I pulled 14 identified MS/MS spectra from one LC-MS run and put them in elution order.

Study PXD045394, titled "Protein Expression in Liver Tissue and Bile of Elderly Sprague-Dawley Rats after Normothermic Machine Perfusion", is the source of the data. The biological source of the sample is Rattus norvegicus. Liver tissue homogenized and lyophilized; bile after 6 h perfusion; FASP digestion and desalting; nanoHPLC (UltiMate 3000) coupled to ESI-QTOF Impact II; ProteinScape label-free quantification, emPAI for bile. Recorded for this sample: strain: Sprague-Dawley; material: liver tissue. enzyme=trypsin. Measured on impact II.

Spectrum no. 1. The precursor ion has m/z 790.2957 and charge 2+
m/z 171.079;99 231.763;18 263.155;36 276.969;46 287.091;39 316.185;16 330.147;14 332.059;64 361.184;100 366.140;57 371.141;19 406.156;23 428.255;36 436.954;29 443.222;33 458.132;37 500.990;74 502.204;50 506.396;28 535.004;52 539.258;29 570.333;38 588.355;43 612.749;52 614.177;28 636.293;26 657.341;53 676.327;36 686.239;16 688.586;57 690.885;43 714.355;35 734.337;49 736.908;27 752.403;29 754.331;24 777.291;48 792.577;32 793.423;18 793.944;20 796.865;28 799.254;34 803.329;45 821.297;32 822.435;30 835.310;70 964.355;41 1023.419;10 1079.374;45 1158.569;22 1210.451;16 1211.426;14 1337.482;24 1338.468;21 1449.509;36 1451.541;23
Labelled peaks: [(361.18, "y3+ +GER"), (835.31, "y7+"), (964.36, "y8+ +E"), (1079.37, "y9+ +D"), (1337.48, "y11+ +EE")]
Rank 1: LEEEDEDDEDGER
Match probability: 0.90
PTMs: none; Theoretical neutral mass: 1578.5805 Da; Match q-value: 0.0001

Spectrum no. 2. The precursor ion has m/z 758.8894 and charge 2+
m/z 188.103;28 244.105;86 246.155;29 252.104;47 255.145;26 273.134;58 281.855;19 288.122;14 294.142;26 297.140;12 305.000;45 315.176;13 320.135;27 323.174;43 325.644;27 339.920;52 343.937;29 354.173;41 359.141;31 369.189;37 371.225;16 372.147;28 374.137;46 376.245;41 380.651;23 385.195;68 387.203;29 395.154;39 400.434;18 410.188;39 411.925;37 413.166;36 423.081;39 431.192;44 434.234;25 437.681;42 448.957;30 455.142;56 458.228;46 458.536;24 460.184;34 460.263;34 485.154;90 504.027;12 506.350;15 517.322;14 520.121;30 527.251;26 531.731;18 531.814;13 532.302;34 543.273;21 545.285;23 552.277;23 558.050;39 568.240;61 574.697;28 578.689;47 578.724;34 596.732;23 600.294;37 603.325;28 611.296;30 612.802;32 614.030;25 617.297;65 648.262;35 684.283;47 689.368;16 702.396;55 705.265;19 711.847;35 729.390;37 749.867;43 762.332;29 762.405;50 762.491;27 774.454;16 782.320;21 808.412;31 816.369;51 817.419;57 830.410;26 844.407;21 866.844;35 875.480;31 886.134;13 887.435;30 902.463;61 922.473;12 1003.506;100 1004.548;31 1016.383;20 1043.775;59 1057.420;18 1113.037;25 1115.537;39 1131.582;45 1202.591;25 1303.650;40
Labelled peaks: [(246.16, "y2+ +AR"), (603.33, "y7+"), (702.40, "y8+ +V"), (902.46, "y10+ +EA"), (1003.51, "y11+ +T"), (1131.58, "y12+ +Q"), (1202.59, "y13+ +A"), (1303.65, "y14+ +T"), (387.20, "y4-NH3+"), (749.87, "parent-H2O++")]
Rank 1: AAATAQTEAVAAGGTAR
Match probability: 0.90
PTMs: none; Theoretical neutral mass: 1515.7641 Da; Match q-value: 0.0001

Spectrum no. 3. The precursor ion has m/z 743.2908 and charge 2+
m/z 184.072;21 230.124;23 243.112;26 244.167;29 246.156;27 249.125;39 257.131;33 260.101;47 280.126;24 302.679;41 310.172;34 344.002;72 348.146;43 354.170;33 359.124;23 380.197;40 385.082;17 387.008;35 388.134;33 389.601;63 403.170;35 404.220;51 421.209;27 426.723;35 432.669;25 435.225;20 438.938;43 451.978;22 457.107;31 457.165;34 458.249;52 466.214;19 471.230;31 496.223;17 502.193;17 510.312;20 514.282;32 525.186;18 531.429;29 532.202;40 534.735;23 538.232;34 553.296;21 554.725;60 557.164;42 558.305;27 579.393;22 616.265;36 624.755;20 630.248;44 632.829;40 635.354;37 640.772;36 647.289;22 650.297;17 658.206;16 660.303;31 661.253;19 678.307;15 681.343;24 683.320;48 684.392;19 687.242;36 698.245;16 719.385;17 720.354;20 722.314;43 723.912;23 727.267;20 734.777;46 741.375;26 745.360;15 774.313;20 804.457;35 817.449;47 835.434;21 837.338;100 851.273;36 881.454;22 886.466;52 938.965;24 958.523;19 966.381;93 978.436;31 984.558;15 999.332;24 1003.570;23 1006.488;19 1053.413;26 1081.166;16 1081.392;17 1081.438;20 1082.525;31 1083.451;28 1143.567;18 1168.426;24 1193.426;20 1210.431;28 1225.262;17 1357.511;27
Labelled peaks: [(722.31, "y6+"), (837.34, "y7+ +D"), (966.38, "y8+ +E"), (1081.39, "y9+ +D"), (1357.51, "y11+ +FE"), (1210.43, "b10+"), (647.29, "y5-H2O+"), (532.20, "y9-H2O++"), (1193.43, "y10-NH3+"), (502.19, "b4-H2O+"), (734.78, "parent-NH3++")]
Rank 1: QFEDEDGEEMTR
Match probability: 0.90
PTMs: none; Theoretical neutral mass: 1484.5726 Da; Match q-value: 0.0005

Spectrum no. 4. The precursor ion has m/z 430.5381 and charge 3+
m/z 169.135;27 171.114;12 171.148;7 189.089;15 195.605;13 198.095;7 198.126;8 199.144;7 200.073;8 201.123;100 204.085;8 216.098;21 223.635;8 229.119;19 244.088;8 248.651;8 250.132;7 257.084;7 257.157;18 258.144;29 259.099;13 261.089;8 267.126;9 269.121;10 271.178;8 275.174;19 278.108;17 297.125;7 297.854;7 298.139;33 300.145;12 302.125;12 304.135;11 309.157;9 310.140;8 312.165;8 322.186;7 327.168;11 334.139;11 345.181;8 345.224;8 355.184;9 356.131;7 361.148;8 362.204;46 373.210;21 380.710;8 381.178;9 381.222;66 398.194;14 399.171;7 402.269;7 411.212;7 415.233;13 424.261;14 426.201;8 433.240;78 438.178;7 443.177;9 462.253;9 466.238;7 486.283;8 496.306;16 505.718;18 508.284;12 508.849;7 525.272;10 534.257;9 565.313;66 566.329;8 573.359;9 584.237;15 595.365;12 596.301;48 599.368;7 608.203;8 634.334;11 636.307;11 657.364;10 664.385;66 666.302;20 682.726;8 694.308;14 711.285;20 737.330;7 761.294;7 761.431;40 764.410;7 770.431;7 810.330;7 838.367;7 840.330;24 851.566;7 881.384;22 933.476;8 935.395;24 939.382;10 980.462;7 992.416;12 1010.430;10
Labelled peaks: [(275.17, "y2+ +QK"), (362.20, "y3+ +S"), (433.24, "y4+ +A"), (596.30, "y5+ +Y"), (229.12, "b2+ +DI"), (694.31, "b6+"), (258.14, "y2-NH3+"), (345.18, "y3-NH3+"), (415.23, "y4-H2O+"), (298.14, "b3-H2O+"), (840.33, "b7-NH3+"), (201.12, "a2+")]
Rank 1: DISTNYYASQK
Match probability: 0.99
PTMs: none; Theoretical neutral mass: 1288.5935 Da; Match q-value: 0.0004

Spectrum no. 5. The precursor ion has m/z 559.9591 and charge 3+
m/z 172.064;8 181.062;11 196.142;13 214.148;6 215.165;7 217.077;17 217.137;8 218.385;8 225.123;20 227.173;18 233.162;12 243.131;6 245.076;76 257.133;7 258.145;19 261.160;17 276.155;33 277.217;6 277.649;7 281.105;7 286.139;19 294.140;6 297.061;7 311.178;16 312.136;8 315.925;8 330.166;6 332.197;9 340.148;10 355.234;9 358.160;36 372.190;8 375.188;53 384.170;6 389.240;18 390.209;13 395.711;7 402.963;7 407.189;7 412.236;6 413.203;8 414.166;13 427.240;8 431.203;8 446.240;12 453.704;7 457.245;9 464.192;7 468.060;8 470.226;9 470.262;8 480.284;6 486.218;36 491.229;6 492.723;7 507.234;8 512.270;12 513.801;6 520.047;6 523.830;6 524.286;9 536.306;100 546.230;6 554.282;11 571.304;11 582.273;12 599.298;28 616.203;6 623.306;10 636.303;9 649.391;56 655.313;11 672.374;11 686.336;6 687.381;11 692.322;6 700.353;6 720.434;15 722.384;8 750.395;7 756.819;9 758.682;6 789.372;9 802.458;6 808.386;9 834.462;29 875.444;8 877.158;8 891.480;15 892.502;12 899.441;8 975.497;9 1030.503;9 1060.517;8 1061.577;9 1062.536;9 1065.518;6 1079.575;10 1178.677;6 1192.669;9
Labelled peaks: [(276.16, "y2+ +EK"), (389.24, "y3+ +I"), (536.31, "y4+ +F"), (649.39, "y5+ +L"), (720.43, "y6+ +A"), (834.46, "y7+ +N"), (891.48, "y8+ +G"), (1079.58, "y10+ +ST"), (1192.67, "y11+ +I"), (245.08, "b2+ +DE"), (358.16, "b3+ +I"), (486.22, "b4+ +Q"), (599.30, "b5+ +I"), (686.34, "b6+ +S"), (258.15, "y2-H2O+"), (975.50, "y9-NH3+"), (1061.58, "y10-H2O+"), (1062.54, "y10-NH3+"), (340.15, "b3-H2O+"), (582.27, "b5-NH3+"), (330.17, "a3+"), (571.30, "a5+"), (554.28, "parent-NH3+++"), (233.16, "int LF-CO"), (261.16, "int LF"), (332.20, "int ALF"), (355.23, "int IQI"), (446.24, "int NALF")]
Rank 1: DEIQISTGNALFIEK
Match probability: 0.99
PTMs: none; Theoretical neutral mass: 1676.8621 Da; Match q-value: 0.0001

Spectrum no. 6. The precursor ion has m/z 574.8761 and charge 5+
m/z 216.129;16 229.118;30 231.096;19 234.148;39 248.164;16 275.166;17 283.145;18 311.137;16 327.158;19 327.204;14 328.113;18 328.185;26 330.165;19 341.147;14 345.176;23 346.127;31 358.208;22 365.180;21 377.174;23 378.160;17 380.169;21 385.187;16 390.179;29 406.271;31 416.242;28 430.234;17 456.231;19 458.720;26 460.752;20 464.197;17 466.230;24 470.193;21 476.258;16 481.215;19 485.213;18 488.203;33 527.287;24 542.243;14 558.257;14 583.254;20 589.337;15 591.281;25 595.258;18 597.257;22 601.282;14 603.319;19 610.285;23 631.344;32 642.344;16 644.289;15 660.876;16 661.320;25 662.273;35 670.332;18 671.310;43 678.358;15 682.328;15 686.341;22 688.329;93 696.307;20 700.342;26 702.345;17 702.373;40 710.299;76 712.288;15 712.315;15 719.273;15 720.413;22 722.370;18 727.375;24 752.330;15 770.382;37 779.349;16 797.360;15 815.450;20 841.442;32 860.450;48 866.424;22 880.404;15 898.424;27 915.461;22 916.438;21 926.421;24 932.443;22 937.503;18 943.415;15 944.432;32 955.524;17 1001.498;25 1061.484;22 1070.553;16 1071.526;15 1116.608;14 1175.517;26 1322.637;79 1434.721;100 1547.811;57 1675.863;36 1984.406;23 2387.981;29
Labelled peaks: [(234.15, "y2+ +SK"), (365.18, "y3+ +M"), (466.23, "y4+ +T"), (710.30, "y6+ +DE"), (661.32, "y12++"), (1434.72, "y13+ +L"), (1547.81, "y14+ +I"), (696.31, "b5+"), (797.36, "b6+ +T"), (944.43, "b7+ +F"), (662.27, "b10++ +YSE"), (779.35, "b6-H2O+"), (390.18, "b6-H2O++"), (926.42, "b7-H2O+"), (464.20, "b7-NH3++"), (330.17, "int SEI")]
Rank 1: HKEWDTFYSEILGRPTTVDETMSK
Match probability: 0.90
PTMs: none; Theoretical neutral mass: 2869.3593 Da; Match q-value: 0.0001

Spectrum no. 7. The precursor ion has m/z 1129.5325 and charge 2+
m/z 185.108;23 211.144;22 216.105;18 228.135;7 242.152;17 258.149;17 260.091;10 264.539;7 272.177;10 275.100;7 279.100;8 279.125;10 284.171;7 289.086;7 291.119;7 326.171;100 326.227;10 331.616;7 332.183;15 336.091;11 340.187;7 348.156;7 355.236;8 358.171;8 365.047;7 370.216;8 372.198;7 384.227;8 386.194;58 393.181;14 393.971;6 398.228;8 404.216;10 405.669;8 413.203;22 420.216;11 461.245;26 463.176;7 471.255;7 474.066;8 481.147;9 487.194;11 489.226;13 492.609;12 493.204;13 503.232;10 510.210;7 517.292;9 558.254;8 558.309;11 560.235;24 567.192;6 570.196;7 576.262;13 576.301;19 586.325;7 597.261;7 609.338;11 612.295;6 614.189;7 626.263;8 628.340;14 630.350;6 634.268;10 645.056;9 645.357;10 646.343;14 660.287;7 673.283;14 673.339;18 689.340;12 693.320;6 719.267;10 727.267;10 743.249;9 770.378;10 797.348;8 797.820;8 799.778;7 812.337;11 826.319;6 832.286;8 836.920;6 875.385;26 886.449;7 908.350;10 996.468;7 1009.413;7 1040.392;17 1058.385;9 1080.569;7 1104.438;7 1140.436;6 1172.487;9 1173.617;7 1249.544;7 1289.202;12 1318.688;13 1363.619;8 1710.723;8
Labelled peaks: [(404.22, "y3+ +QEK"), (517.29, "y4+ +I"), (645.36, "y5+ +Q"), (1173.62, "y10+"), (348.16, "b3+ +YSP"), (461.25, "b4+ +I"), (576.26, "b5+ +D"), (258.15, "y2-H2O+"), (628.34, "y5-NH3+"), (558.25, "b5-H2O+")]
Rank 1: YSPIDYSDGSGMNLLQIQEK
Match probability: 0.90
PTMs: none; Theoretical neutral mass: 2257.0573 Da; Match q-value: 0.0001

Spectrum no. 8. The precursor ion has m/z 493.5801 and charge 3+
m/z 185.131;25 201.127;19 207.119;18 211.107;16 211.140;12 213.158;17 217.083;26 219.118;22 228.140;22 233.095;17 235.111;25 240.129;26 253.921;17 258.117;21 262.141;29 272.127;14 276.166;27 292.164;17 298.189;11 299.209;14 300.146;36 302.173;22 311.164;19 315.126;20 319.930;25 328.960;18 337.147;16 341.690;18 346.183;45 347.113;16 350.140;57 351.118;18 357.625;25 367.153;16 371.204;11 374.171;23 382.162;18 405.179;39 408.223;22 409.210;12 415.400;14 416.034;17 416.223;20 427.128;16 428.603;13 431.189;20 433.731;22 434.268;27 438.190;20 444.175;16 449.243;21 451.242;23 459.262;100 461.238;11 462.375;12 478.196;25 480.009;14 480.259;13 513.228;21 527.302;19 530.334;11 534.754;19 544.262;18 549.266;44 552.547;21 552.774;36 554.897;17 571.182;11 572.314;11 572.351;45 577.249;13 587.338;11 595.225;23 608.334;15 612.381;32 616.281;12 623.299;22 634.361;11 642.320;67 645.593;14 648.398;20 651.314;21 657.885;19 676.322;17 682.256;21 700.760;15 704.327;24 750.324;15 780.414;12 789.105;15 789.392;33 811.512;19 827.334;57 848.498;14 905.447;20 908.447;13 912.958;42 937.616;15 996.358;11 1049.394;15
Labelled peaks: [(408.22, "y3+ +FNK"), (642.32, "y5+ +AY"), (789.39, "y6+ +F"), (350.14, "b3+ +YGE"), (478.20, "b4+ +Q"), (908.45, "b8+")]
Rank 1: YGEQVLFAYFNK
Match probability: 0.90
PTMs: none; Theoretical neutral mass: 1477.7242 Da; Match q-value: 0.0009

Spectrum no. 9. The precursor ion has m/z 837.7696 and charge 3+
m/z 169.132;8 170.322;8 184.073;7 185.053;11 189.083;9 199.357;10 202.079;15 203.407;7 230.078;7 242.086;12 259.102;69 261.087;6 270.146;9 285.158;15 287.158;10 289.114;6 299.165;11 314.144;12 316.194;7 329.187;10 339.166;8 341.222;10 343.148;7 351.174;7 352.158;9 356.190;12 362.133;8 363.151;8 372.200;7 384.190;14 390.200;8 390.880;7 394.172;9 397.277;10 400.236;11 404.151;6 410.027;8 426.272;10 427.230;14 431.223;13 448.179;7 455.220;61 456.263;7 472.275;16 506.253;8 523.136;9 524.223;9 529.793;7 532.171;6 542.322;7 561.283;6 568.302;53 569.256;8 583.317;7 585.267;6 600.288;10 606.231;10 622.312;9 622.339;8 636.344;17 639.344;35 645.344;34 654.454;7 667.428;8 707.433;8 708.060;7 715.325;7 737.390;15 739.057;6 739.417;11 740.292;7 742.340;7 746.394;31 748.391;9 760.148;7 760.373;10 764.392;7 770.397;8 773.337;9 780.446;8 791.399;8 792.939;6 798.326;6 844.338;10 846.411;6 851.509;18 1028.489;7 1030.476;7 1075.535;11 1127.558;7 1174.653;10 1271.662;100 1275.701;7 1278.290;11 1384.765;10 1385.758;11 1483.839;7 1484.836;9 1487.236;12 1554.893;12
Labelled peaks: [(645.34, "y5+"), (746.39, "y6+ +T"), (431.22, "y7++ +D"), (1271.66, "y11+"), (636.34, "y11++"), (1384.77, "y12+ +L"), (1483.84, "y13+ +V"), (1554.89, "y14+ +A"), (202.08, "b2+ +NS"), (259.10, "b3+ +G"), (773.34, "b9+"), (1028.49, "b12+ +AIA"), (1127.56, "b13+ +V"), (400.24, "y3-NH3+"), (184.07, "b2-H2O+"), (185.05, "b2-NH3+"), (384.19, "int PSGAA"), (1385.76, "y12+ iso1"), (1484.84, "y13+ iso1")]
Rank 1: NSGMPSGAAAIAVLPVTLDTPMNRK
Match probability: 0.90
PTMs: none; Theoretical neutral mass: 2510.2985 Da; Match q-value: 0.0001

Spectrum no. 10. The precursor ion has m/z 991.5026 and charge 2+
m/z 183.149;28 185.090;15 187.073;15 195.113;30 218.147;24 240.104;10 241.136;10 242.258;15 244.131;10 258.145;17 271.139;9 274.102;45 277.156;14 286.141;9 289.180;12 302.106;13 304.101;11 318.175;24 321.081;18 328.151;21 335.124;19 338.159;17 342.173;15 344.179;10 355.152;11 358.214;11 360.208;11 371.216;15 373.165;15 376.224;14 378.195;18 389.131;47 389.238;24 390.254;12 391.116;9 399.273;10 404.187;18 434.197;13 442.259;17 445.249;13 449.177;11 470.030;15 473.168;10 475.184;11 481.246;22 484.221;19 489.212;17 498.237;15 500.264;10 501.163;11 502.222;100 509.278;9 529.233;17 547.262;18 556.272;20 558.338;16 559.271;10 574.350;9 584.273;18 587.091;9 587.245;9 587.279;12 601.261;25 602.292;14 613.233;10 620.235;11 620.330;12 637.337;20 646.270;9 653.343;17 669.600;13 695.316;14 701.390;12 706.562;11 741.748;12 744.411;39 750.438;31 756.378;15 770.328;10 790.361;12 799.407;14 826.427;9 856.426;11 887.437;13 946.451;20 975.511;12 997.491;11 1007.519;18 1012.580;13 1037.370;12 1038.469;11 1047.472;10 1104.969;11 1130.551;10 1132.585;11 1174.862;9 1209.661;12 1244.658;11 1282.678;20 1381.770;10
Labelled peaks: [(389.24, "y3+ +LEK"), (750.44, "y6+ +LFT"), (1282.68, "y12+"), (373.17, "b4+"), (502.22, "b5+ +E"), (799.41, "b8+ +VVV"), (856.43, "b9+ +G"), (258.15, "y2-H2O+"), (620.33, "y5-NH3+")]
Rank 1: LDSGEVVVGDGGFLFTLEK
Match probability: 0.90
PTMs: none; Theoretical neutral mass: 1981.0044 Da; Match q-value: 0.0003

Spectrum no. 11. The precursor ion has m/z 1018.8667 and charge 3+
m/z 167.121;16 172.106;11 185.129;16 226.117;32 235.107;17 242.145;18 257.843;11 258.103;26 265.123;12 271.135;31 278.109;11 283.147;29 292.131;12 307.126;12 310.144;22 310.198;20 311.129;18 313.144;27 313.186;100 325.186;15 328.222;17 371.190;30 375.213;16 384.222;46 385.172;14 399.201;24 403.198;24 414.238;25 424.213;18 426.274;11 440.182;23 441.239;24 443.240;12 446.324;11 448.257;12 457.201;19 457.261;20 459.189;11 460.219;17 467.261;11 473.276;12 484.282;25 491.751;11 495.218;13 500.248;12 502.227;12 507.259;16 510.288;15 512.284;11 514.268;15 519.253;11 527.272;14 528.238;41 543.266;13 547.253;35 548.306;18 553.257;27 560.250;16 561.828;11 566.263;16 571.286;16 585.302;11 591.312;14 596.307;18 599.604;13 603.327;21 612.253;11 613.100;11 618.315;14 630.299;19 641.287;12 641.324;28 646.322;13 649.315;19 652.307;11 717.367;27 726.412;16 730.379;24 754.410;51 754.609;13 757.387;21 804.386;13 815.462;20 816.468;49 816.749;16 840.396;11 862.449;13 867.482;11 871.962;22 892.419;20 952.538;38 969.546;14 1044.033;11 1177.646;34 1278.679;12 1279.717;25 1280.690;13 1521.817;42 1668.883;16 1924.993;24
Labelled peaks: [(815.46, "y6+"), (952.54, "y7+ +H"), (1177.65, "y10+ +GPA"), (1278.68, "y11+ +T"), (1521.82, "y14+ +GSV"), (1668.88, "y15+ +F"), (1044.03, "y19++"), (185.13, "b2+ +LA"), (313.19, "b3+ +Q"), (384.22, "b4+ +A"), (441.24, "b5+ +G"), (512.28, "b6+ +A"), (641.32, "b7+ +E"), (754.41, "b8+ +I"), (867.48, "b9+ +L"), (167.12, "b2-H2O+"), (424.21, "b5-NH3+"), (726.41, "a8+"), (226.12, "int GPA"), (292.13, "int FGS"), (328.22, "int ILT"), (371.19, "int GAEI"), (403.20, "int PSAF"), (457.26, "int EILT"), (460.22, "int PSAFG"), (547.25, "int PSAFGS")]
Rank 1: LAQAGAEILTYPSAFGSVTGPAHWEVLLR
Match probability: 0.99
PTMs: none; Theoretical neutral mass: 3053.5975 Da; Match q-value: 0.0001

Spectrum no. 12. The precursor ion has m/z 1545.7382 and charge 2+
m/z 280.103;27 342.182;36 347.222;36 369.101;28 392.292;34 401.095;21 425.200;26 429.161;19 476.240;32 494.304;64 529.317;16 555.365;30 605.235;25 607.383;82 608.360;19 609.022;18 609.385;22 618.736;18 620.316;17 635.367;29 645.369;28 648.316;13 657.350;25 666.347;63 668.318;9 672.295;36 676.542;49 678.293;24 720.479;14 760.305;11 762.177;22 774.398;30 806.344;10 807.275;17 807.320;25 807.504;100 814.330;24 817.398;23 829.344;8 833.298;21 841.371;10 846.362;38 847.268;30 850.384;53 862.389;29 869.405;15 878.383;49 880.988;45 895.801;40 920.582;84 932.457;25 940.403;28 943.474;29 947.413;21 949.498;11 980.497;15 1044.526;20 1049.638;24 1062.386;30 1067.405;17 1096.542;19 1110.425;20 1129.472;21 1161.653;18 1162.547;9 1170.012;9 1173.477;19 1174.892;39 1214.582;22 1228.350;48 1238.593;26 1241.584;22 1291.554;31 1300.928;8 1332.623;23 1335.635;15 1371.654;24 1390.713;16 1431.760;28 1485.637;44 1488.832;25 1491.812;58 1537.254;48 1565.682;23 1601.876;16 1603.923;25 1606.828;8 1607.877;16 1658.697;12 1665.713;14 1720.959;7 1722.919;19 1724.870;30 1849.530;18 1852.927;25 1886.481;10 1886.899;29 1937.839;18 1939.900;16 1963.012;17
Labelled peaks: [(494.30, "y4+"), (607.38, "y5+ +I"), (720.48, "y6+ +L"), (807.50, "y7+ +S"), (920.58, "y8+ +I"), (1491.81, "y14+"), (1963.01, "y18+"), (878.38, "b8+"), (1241.58, "b11+ +SYI"), (1485.64, "b13+ +ED"), (760.31, "b7-NH3+"), (947.41, "b9-H2O+"), (1537.25, "parent-NH3++")]
Rank 1: LSDFGQETSYIEDNSNQNGAISLIFSLK
Match probability: 0.90
PTMs: none; Theoretical neutral mass: 3089.4829 Da; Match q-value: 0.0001

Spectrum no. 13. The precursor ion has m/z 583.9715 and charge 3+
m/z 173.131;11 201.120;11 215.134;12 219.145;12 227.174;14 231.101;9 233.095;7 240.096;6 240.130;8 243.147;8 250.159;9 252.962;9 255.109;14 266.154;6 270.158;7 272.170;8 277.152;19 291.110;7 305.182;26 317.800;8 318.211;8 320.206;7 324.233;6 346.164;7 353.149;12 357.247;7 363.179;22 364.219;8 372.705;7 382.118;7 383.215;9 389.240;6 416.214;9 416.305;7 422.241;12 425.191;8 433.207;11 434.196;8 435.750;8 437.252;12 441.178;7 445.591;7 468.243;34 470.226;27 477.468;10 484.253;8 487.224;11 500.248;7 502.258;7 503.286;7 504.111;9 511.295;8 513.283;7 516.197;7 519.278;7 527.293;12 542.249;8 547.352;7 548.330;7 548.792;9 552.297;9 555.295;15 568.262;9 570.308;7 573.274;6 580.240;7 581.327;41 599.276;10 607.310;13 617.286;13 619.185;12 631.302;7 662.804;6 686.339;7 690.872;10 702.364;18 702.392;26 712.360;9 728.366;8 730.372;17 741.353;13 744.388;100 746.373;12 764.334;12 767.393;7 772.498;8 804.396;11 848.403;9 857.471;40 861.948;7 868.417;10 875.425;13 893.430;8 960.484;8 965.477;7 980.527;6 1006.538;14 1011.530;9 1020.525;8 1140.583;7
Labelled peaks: [(305.18, "y3+ +SAK"), (468.24, "y4+ +Y"), (581.33, "y5+ +L"), (744.39, "y6+ +Y"), (372.71, "y6++"), (857.47, "y7+ +L"), (1020.53, "y8+ +Y"), (502.26, "b5+"), (617.29, "b6+ +D"), (730.37, "b7+ +L"), (893.43, "b8+ +Y"), (1006.54, "b9+ +L"), (201.12, "y2-NH3+"), (484.25, "b5-H2O+"), (599.28, "b6-H2O+"), (712.36, "b7-H2O+"), (875.43, "b8-H2O+")]
Rank 1: FPSVADLYLYLYSAK
Match probability: 0.99
PTMs: none; Theoretical neutral mass: 1748.9025 Da; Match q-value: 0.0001

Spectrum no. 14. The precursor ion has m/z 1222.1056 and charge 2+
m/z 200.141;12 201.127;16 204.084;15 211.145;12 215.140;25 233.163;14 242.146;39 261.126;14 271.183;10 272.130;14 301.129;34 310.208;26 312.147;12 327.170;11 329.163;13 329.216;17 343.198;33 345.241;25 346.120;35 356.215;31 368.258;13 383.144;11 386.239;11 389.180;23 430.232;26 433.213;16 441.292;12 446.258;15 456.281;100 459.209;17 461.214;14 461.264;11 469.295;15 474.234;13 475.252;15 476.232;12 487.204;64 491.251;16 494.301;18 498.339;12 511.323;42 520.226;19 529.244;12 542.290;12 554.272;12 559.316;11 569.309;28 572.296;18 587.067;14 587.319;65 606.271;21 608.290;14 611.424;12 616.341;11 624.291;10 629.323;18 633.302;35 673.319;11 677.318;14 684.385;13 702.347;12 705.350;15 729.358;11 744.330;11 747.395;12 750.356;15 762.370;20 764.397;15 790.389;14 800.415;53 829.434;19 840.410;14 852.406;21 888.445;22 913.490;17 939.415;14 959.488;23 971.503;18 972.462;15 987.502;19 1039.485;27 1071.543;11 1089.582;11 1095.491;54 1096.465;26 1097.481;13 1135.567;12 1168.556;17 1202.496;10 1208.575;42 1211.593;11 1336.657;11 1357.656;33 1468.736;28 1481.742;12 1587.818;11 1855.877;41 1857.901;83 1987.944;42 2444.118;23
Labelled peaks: [(491.25, "y5+"), (606.27, "y6+ +D"), (705.35, "y7+ +V"), (852.41, "y8+ +F"), (1095.49, "y11+ +GGE"), (1208.58, "y12+ +I"), (1468.74, "y14+ +LF"), (1987.94, "y18+"), (215.14, "b2+ +LT"), (456.28, "b4+ +LQ"), (587.32, "b5+ +M"), (684.39, "b6+ +P"), (790.39, "y15-NH3++"), (310.21, "b3-H2O+"), (569.31, "b5-H2O+"), (829.43, "b7-H2O+"), (1071.54, "b9-NH3+"), (343.20, "int TLQ"), (389.18, "int PYQ"), (474.23, "int TLQM")]
Rank 1: LTLQMPYQLFIGGEFVDAEGSK
Match probability: 0.99
PTMs: none; Theoretical neutral mass: 2442.2141 Da; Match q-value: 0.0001